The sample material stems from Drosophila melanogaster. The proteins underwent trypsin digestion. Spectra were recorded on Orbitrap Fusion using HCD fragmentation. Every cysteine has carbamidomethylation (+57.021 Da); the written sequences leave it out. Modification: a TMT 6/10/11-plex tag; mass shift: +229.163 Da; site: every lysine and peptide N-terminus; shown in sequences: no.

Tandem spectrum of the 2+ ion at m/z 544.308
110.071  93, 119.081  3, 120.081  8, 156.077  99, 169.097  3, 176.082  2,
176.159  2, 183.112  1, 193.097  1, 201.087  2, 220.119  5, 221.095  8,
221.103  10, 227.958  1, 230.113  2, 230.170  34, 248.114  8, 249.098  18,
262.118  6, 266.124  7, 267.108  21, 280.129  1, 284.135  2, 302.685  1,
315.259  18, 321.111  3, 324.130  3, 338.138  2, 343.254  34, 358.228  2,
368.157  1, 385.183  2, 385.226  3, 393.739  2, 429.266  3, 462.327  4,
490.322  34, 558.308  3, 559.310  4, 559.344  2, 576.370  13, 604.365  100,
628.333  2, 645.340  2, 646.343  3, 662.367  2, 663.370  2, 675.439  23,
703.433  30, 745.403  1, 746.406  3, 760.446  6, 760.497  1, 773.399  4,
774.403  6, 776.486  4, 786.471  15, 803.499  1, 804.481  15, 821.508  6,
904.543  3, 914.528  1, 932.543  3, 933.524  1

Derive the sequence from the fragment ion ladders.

The precursor appears at m/z 544.308 with charge 2+; its neutral mass is 1086.601 Da.

y ladder (C-terminus first), start = water + proton (19.018):
y1 156.077: +137.059 = H
y2 284.135: +128.058 = Q
y3 385.183: +101.048 = T
Last y -> MH+ (whole peptide): 702.43 = a stretch of undetermined residues

b ions in order from the N-terminus, measured from a proton (1.007):
b1 343.254: +342.247 = L/I with the terminal +229.16
b2 490.322: +147.068 = F
b3 604.365: +114.043 = N
b4 703.433: +99.068 = V
b5 804.481: +101.048 = T
b6 932.543: +128.062 = Q
The whole peptide (MH+ - H2O) lies 137.06 above the last b ion, matching H

Peptide matched to the spectrum: IFNVTQH, computed mass 1086.602 Da. The masses do not tell L from I, so that choice is not read from the ladders.

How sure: firm, 99%
Annotated peaks: {"604.365": "b3", "156.077": "y1", "110.071": "Imm-H", "490.322": "b2", "343.254": "b1", "230.170": "tag ion", "703.433": "b4", "675.439": "a4", "267.108": "y2-NH3", "315.259": "a1", "786.471": "b5-H2O", "804.481": "b5", "576.370": "a3", "120.081": "Imm-F", "266.124": "y2-H2O", "262.118": "internal FN", "776.486": "a5", "462.327": "a2", "904.543": "a6", "932.543": "b6", "385.183": "y3", "230.113": "internal TQ", "284.135": "y2", "914.528": "b6-H2O", "368.157": "y3-NH3"}